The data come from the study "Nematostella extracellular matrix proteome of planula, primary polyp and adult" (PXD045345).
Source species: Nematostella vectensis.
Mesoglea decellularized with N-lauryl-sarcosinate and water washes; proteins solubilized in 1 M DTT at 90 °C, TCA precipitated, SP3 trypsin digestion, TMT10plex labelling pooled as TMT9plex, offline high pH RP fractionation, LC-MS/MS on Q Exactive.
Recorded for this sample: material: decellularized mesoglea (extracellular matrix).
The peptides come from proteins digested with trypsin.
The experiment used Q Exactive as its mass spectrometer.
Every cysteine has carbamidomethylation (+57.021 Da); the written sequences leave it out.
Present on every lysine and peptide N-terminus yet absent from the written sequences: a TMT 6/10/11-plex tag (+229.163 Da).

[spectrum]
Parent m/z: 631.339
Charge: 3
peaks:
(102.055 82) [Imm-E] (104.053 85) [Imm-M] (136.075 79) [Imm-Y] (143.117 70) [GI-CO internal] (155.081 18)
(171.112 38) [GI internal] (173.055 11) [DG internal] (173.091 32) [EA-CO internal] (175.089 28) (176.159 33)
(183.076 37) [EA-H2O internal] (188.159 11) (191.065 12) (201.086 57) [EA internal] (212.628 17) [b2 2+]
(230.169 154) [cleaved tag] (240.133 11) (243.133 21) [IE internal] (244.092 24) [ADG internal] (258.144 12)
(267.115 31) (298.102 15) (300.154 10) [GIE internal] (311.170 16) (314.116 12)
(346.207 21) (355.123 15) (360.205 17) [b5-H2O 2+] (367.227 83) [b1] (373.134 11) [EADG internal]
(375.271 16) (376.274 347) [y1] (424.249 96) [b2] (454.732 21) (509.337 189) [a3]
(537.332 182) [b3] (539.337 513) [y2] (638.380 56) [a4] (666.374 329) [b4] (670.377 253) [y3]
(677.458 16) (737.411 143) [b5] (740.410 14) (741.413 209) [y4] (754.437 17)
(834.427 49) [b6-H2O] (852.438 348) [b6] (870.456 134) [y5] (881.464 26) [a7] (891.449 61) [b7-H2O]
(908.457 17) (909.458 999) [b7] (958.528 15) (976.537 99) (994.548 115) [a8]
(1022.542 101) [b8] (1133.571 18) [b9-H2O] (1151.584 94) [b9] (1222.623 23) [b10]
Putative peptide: HGIEADGIEAMYK - 99%
Chemical formula: C78[13C]8H136N18[15N]2O25S | Intensity explained: 92% | Bonds covered: 12 of 12 | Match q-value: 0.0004 | Protein's organism: Nematostella vectensis | Stretches of unproven order: none